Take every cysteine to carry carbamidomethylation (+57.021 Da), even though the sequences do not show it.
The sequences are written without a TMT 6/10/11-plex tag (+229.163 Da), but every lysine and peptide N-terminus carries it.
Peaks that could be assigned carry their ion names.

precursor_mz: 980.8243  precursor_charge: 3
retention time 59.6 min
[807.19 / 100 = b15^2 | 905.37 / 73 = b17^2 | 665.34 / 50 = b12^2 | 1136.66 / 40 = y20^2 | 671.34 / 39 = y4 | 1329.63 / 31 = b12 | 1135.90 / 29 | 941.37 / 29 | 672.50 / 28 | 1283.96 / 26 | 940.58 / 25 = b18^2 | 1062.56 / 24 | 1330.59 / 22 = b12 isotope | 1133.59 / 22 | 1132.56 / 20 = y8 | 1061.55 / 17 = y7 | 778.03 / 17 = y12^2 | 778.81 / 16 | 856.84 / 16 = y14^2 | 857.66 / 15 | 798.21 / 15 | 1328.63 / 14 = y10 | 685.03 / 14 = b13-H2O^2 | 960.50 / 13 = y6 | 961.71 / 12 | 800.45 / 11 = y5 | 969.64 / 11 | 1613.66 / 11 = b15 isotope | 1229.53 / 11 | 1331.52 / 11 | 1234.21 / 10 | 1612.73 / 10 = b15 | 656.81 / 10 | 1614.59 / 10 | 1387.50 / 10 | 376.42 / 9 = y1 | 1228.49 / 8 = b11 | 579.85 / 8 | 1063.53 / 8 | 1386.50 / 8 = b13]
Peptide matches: {"AHSSGGAACEATGPEPVATCEPVVK": "90%"}
Modified residues: only the fixed ones
Chemical formula: C118[13C]8H204N32[15N]2O42S2
Error: -0.4 ppm
Explained intensity: 64%
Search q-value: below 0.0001
Species: Mus musculus
Observed mass: 2939.451 Da
Stretches of unproven order: A1-G5, G6-A11, P14-E15, P16-V17, P22-V24

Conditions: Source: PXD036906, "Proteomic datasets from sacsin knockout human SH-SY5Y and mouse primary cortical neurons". The sample analysed here came from Mus musculus. Peptides were produced with trypsin as the protease. Acquired with CID fragmentation. Fragment m/z values are accurate only to about 0.5.